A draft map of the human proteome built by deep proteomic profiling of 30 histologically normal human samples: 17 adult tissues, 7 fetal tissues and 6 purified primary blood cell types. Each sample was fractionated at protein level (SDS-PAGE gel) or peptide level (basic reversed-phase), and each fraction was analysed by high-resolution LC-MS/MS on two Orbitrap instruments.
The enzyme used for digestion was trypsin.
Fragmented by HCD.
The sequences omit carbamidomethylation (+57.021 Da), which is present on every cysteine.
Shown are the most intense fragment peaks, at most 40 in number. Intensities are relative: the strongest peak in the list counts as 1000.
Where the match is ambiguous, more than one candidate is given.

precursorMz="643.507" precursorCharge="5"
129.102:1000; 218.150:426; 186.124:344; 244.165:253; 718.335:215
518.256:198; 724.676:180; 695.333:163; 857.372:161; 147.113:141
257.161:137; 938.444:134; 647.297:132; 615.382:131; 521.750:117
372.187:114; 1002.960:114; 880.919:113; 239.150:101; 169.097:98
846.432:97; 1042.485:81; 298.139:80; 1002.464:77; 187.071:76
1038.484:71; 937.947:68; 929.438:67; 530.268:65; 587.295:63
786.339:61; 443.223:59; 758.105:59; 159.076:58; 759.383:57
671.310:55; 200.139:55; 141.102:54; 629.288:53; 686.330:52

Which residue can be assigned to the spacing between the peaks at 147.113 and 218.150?
Spacing 71.037 -> alanine (A), residue mass 71.037.

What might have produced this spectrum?
GKADAGKEGNNPAENGDAKTDQAQKAEGAGDAK, probability 0.99

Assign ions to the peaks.
y1 +K (147.113), y2 +A (218.150), y6 (518.256), y7 +E (647.297), y8 +A (718.335), y9 +K (846.432), y12++ +QAQ (587.295), y14++ +TD (695.333), y15++ +K (759.383), y16+++ +A (530.268), y18++ +GD (880.919), y19++ +N (937.947), y20++ +E (1002.464), y22+++ +PA (724.676), b2 +GK (186.124), b3 +A (257.161), b4 +D (372.187), b5 +A (443.223), b11 (1042.485), b11++ (521.750), y1-H2O (129.102), y2-H2O (200.139), y7-H2O (629.288), y14-H2O++ (686.330), y19-NH3++ (929.438), b2-NH3 (169.097), b3-H2O (239.150), AD-CO internal (159.076), AD internal (187.071), PAE internal (298.139), y19++ M+1 (938.444), y20++ M+1 (1002.960)

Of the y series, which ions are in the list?
y1, y2, y6, y7, y8, y9, y12, y14, y15, y16, y18, y19, y20 and y22.

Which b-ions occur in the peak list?
b2, b3, b4, b5 and b11.